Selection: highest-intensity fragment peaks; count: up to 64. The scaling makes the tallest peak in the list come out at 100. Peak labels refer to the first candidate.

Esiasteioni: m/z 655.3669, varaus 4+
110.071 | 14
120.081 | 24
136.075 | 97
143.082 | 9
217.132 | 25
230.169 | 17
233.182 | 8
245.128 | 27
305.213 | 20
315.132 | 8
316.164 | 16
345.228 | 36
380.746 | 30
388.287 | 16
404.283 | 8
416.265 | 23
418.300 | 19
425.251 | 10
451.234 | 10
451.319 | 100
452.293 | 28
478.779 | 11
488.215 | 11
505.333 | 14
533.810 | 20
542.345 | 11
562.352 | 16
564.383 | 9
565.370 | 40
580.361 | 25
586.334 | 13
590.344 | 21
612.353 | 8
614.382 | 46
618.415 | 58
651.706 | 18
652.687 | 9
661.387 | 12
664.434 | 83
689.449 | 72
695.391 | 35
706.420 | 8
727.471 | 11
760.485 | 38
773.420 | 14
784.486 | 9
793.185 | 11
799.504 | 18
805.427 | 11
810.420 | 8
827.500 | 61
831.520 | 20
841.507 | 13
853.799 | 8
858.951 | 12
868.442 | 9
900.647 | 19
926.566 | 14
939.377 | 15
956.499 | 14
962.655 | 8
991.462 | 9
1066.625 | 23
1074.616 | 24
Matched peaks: 120.081 imm F, 136.075 imm Y, 143.082 internal AA, 217.132 internal PF-CO, 245.128 internal PF, 305.213 cleaved tag, 316.164 internal PFA, 418.300 b1, 451.319 y1, 505.333 b2, 533.810 y8++, 614.382 y2, 618.415 b3, 689.449 b4, 727.471 y3, 760.485 b5, 784.486 y4, 831.520 b6, 841.507 y5, 858.951 y14++, 956.499 y17-H2O++, 1066.625 y8, 1074.616 b9
Ranking: {"(+304.21)-LSLAAAAGDPFAYPGAGGLYK(+304.21)": "near certain"}
Modified residues: a TMTpro tag on the N-terminus and a TMTpro tag on K21
Chemical formula: C110[13C]14H190N24[15N]4O33
Calculated monoisotopic mass: 2617.4401 Da
Precursor mass error: -0.6 ppm
Intensity explained: 49%
Source protein: SRC kinase signaling inhibitor 1 (SRCIN1, Q9C0H9)
Species: Homo sapiens
Measured neutral mass: 2617.438 Da

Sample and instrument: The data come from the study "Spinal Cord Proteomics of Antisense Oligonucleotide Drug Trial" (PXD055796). The sample was taken from Homo sapiens. Sample details: run type: fraction series; material: spinal cord tissue; extract: high-pH reversed-phase peptide fraction; fraction: 25. Proteolysis: trypsin. Fragmentation by HCD; spectra measured on Orbitrap Astral.